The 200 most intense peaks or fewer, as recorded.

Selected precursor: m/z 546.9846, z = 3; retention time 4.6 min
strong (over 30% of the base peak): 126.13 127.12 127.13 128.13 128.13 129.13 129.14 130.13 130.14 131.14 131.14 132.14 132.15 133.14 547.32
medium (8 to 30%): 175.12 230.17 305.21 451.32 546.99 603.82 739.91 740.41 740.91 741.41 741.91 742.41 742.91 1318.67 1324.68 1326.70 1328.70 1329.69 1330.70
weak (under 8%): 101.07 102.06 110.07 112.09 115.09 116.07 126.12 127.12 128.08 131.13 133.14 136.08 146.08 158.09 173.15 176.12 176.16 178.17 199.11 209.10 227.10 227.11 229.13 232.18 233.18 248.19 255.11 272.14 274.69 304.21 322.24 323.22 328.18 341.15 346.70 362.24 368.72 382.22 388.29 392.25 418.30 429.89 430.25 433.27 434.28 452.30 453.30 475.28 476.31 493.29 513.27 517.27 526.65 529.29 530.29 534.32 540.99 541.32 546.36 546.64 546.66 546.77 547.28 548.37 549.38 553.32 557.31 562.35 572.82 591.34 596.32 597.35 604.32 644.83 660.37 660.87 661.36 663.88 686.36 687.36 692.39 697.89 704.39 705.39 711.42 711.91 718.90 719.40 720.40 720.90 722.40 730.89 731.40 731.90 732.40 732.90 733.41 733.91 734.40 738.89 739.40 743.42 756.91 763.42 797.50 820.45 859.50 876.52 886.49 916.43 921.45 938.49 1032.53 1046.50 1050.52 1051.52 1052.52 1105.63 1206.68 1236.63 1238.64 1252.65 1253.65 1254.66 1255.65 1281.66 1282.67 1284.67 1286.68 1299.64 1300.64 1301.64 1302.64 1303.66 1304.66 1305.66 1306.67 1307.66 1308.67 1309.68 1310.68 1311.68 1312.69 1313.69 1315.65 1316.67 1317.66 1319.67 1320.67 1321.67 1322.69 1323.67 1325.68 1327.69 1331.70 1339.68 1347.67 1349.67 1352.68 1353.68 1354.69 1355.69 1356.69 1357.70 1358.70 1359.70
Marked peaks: y1+ +K[+304.2071] (451.32); y2++ +R (304.21); y5+ +GPD (876.52); y8+ +GTA (1105.63); y8++ (553.32); y9+ +T (1206.68); b1+ +[+304.2071]-Q (433.27); b2+ +T (534.32); b3+ +G (591.34); b4+ +T (692.39); b5+ +A (763.42); b6+ +G (820.45); b8+ +PD (1032.53); y5-NH3+ (859.50); y5-NH3++ (430.25); parent-H2O+++ (540.99); parent+++ (546.99); imm. Q (101.07); imm. R-NH3 (112.09); cleaved tag (305.21); reporter (126.12); reporter (126.13); reporter (127.12); reporter (127.12); reporter (127.13); reporter (128.13); reporter (128.13); reporter (129.13); reporter (129.14); reporter (130.13); reporter (130.14); reporter (131.13); reporter (131.14); reporter (131.14); reporter (132.14); reporter (132.15); reporter (133.14); reporter (133.14); b1+ isotope (434.28); parent-H2O+++ isotope (541.32)
Candidate peptides:
1. [+304.2071]-QTGTAGPDRK[+304.2071] (confidence 0.90)
Formula: C57[13C]14H121N17[15N]4O22 | Precursor error: -1.6 ppm | Explained intensity: 66% | Backbone bonds with an ion: 8 of 9 | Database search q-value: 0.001 | Species: Mus musculus | Neutral mass: 1637.932 Da

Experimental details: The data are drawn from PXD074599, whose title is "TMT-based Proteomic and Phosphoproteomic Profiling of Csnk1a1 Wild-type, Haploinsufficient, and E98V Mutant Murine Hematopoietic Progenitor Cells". Species sampled: Mus musculus. Conditions of this sample: material: hematopoietic progenitor cells; extract: total proteome; mixed genotypes: Csnk1a1 wild type, heterozygous floxed, haploinsufficient, E98V mutant; fraction: 28. Protein digestion was performed with trypsin. Fragmentation by HCD; spectra measured on Orbitrap Exploris 480.